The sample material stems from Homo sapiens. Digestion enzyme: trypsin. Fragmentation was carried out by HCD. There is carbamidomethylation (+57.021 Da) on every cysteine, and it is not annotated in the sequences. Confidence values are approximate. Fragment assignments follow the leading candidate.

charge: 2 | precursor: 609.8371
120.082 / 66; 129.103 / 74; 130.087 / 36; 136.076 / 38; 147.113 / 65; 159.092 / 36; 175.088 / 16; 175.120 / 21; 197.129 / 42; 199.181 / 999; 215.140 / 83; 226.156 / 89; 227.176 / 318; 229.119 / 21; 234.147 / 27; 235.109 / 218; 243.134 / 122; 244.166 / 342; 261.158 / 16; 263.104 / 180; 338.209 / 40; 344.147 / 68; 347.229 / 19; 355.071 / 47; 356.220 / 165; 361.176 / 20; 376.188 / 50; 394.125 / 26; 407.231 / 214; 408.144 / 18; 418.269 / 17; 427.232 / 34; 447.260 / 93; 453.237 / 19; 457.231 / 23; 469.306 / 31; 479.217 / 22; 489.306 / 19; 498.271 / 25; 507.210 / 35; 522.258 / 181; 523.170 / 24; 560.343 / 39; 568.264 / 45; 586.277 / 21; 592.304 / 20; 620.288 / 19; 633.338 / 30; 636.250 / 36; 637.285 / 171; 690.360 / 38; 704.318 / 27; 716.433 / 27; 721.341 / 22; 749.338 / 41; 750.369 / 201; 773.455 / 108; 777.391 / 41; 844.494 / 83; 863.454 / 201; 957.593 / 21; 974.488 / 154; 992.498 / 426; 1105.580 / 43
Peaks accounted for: 129.103 is y(1)-H2O; 130.087 is y(1)-NH3; 136.076 is immonium Y; 147.113 is y(1); 199.181 is a(2); 215.140 is int(IQ[Deamidated]-CO); 226.156 is y(2)-H2O; 227.176 is b(2); 229.119 is int(LD); 243.134 is int(IQ[Deamidated]); 244.166 is y(2); 338.209 is b(3)-H2O; 344.147 is int(LDD); 356.220 is b(3); 394.125 is int(DDY); 407.231 is y(3); 457.231 is int(LLDD); 469.306 is b(4); 507.210 is int(LDDY); 522.258 is y(4); 637.285 is y(5); 750.369 is y(6); 863.454 is y(7); 974.488 is y(8)-H2O; 992.498 is y(8); 1105.580 is y(9)
Rank 1: IIQ[Deamidated]LLDDYPK
ID confidence: firm, 99%
Theoretical neutral mass: 1217.6544 Da | Explained intensity: 72% | Neutral mass: 1217.660 Da | Stretches of unproven order: none